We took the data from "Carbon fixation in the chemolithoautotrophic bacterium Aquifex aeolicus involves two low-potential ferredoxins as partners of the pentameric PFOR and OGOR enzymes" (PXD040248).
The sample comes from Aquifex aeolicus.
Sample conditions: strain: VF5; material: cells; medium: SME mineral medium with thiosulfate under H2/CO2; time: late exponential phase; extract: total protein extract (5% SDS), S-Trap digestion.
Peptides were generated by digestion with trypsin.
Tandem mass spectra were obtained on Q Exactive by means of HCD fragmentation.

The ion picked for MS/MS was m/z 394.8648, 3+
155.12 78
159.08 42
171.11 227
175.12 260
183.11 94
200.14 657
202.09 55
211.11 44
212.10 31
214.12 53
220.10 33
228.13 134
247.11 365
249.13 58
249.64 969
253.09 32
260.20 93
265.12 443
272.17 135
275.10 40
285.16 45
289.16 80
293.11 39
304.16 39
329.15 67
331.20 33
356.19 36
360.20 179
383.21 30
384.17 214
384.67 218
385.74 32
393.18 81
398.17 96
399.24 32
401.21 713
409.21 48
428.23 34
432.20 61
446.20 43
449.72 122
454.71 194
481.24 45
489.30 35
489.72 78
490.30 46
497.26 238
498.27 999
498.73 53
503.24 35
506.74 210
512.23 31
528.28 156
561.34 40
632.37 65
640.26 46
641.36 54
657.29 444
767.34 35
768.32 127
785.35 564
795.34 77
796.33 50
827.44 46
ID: AVNIQC[+57.0215]HANR
Est. probability: 0.99
Modified residues: carbamidomethylation on C6 | Mass error: +0.2 ppm | Share of listed intensity explained: 31% | Bonds covered: 8 of 9 | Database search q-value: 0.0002 | Protein: Fumarate hydratase (Fumarase) (fumB, O67654) | Species: Aquifex aeolicus | Measured neutral mass: 1181.573 Da | Specificity: one end was not made by the enzyme | Order not fixed by the main ion series: A1-V2
Labelled peaks:
* 171.11 = b2+
* 175.12 = y1+
* 249.13 = y4++
* 285.16 = b3+
* 289.16 = y2+
* 329.15 = y5++
* 356.19 = internal NIQ
* 360.20 = y3+
* 384.67 = y6-NH3++
* 393.18 = y6++
* 449.72 = y7++
* 497.26 = y4+
* 506.74 = y8++
* 640.26 = y5-NH3+
* 657.29 = y5+
* 768.32 = y6-NH3+
* 785.35 = y6+